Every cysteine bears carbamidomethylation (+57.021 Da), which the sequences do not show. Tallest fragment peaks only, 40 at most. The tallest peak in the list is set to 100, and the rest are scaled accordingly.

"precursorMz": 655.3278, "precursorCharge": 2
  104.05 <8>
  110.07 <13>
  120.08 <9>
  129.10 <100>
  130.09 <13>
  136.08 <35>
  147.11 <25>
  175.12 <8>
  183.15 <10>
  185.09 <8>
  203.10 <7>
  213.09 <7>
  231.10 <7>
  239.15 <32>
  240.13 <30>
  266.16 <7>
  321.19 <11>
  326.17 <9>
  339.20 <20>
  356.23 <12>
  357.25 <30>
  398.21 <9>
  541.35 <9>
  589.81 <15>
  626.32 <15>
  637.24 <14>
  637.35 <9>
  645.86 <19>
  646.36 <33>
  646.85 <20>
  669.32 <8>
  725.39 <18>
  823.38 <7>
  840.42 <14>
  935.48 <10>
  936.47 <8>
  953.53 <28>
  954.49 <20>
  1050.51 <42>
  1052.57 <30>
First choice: MKDDQSFTPIK
Confidence in the match: very high, 99%
Theoretical neutral mass: 1308.6384 Da
Error: +2.0 ppm
Backbone bonds with an ion: 5 of 10
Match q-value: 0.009
Protein match: Inner spore coat protein (BATR1942_01030, A0ABM5LTJ9)
Location: 1-11
Protein's organism: Bacillus atrophaeus
Measured neutral mass: 1308.641 Da
Stretches of unproven order: D4-T8, P9-I10
Fragment matches:
147.11	y(1)
357.25	y(3)
935.48	y(8)
1050.51	y(9)
589.81	y(10)²⁺
129.10	y(1)-H2O
130.09	y(1)-NH3
104.05	imm M
120.08	imm F

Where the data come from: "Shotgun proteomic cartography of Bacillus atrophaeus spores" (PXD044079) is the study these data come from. The biological source of the sample is Bacillus atrophaeus ATCC 9372. Conditions of this sample: strain: ATCC 9372; material: spores; extract: SDS-PAGE single band, trypsin digest. Peptides were generated by digestion with trypsin. MS/MS acquired on Q Exactive HF.